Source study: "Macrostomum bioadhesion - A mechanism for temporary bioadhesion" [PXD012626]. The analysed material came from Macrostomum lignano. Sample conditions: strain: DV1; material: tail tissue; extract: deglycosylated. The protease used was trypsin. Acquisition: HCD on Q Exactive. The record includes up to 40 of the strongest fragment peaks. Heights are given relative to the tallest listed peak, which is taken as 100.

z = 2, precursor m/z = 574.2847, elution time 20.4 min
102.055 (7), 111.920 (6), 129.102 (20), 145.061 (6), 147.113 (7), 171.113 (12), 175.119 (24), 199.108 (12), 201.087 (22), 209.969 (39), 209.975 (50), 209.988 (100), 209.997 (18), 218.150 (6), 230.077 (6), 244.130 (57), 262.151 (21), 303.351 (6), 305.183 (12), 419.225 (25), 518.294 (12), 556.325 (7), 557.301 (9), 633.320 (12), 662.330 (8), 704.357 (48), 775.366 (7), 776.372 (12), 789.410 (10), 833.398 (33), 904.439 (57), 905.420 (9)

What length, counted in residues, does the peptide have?
12 residues in total.

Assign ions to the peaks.
102.055 is Imm-E; 129.102 is y1-H2O+; 145.061 is b2+; 147.113 is y1+; 171.113 is internal VA; 201.087 is internal AE; 218.150 is y2+; 244.130 is b3+; 305.183 is y3+; 419.225 is y4+; 518.294 is y5+; 633.320 is y6+; 704.357 is y7+; 833.398 is y8+; 904.439 is y9+

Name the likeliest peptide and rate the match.
SGVAEADVNSAK
Conf.: near certain, 99%

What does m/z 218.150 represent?
The signal at m/z 218.150 corresponds to y2+, namely the last 2 residues (AK), charge 1+.

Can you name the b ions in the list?
b2 and b3.

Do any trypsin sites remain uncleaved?
No missed cleavages.